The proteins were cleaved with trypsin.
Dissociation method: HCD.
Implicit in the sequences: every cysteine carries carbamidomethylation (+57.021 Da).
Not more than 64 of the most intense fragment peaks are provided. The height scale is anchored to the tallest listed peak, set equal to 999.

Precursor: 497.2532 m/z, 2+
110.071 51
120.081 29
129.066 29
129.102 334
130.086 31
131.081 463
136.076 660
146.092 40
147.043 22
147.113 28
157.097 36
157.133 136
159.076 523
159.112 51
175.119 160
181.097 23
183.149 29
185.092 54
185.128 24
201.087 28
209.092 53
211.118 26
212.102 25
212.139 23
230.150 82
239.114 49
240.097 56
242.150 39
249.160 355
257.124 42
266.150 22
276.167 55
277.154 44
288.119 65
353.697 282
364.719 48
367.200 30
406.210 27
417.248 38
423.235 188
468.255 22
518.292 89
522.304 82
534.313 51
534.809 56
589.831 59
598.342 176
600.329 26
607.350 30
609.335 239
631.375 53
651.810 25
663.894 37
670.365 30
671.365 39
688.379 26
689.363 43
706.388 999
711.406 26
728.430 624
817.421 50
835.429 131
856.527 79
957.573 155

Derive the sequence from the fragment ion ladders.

The neutral mass of the precursor (m/z 497.2532, 2+) is 992.492 Da.

Here is the y series, read from the C-terminus and starting from water plus a proton (19.018):
y1 175.119: +156.101 = R
y2 276.167: +101.048 = T
y3 423.235: +147.068 = F
y4 522.304: +99.069 = V
y5 609.335: +87.031 = S
y6 706.388: +97.053 = P
y7 835.429: +129.041 = E
Last y ion to whole peptide (MH+): 158.07 = a gap that could be A + S, or G + T

Take a proton (1.007) as the start and read the b series from the N-terminus:
b2 159.076: +158.069 = a gap that could be A + S, or G + T
b3 288.119: +129.043 = E

Result: {158.069}EPSVFTR, incomplete where a mass is shown.

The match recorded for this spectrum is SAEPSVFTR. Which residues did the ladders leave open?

158.069 Da is SA, whose residues add up to 158.069.
Calculated mass 992.493 Da; observed 992.492 Da.

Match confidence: high
Annotated peaks: 175.119 is y(1); 276.167 is y(2); 423.235 is y(3); 522.304 is y(4); 609.335 is y(5); 706.388 is y(6); 353.697 is y(6)++; 835.429 is y(7); 159.076 is b(2); 288.119 is b(3); 406.210 is y(3)-NH3; 688.379 is y(6)-H2O; 689.363 is y(6)-NH3; 817.421 is y(7)-H2O; 131.081 is a(2); 157.097 is int(PS-CO); 185.092 is int(PS); 201.087 is int(AE); 120.081 is F immonium